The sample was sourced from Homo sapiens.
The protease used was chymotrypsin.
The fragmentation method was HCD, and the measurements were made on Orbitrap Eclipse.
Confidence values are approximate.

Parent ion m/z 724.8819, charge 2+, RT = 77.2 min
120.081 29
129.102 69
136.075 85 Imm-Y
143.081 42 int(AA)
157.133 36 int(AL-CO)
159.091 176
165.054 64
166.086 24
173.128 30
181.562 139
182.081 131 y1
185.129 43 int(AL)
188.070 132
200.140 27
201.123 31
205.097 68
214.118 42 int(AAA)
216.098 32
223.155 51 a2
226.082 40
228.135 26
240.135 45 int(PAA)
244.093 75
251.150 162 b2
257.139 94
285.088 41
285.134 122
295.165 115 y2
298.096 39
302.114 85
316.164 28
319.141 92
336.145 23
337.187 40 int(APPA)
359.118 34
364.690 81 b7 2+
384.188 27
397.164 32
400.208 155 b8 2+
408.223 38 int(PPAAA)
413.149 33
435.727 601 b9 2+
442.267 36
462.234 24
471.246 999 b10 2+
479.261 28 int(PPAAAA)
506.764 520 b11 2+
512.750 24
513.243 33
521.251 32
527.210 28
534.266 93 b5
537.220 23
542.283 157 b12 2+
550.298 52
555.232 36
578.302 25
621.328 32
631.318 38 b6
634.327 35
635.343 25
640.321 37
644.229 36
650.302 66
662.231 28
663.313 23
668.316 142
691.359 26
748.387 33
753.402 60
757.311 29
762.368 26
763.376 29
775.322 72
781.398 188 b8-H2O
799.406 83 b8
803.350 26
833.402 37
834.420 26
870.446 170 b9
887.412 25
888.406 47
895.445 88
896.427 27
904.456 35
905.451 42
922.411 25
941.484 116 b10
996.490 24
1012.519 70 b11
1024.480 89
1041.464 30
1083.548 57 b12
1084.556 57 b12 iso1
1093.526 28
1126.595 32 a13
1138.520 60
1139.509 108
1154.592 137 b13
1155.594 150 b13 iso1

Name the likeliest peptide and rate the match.
HLPDAPPAAAAAALY (99%)

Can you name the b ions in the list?
b2, b5, b6, b7, b8, b9, b10, b11, b12 and b13.

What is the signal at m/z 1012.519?
Identity of m/z 1012.519: b11 - the first 11 residues (HLPDAPPAAAA), charge 1+.

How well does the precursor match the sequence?
Theoretical m/z = 724.8803, thus error = +2.3 ppm.